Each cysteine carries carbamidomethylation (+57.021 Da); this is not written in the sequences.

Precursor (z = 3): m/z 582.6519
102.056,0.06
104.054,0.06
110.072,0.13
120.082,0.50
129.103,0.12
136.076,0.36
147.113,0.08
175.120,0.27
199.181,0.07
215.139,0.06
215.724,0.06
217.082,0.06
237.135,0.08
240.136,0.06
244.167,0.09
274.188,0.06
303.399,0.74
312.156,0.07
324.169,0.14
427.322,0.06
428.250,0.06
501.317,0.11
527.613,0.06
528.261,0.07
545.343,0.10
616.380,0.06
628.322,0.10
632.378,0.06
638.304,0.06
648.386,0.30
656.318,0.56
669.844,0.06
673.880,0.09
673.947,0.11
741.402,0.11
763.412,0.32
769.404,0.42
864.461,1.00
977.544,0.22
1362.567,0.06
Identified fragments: 175.120 (y1 +R), 274.188 (y2 +V), 501.317 (y4 +NL), 648.386 (y5 +F), 763.412 (y6 +D), 864.461 (y7 +T), 977.544 (y8 +I), 237.135 (b2 +VH), 324.169 (b3 +S), 528.261 (b5 +FG), 656.318 (b6 +Q), 769.404 (b7 +I), 638.304 (b6-H2O), 628.322 (a6), 215.139 (internal IT), 217.082 (internal TD), 110.072 (immonium H), 120.082 (immonium F)
Possible sequences:
#1 VHSFGQIITDFNLVR: almost certain, 99%
Modified residues: none
Elemental formula: C80H124N22O22
Matched intensity: 63%
Backbone bonds with an ion: 11 of 14
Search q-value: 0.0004
Source protein: LD37516p (Dmel\CG11771, Q9VC06)
Location: 216-230
Species: Drosophila melanogaster
Precursor neutral mass: 1744.934 Da
Peptide ends: one end was not made by the enzyme
Stretches of unproven order: V1-H2, F4-G5, N12-L13

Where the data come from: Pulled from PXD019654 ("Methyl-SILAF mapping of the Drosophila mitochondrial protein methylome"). Origin (species): Drosophila melanogaster. Digestion of the proteins employed trypsin. Dissociation method: HCD.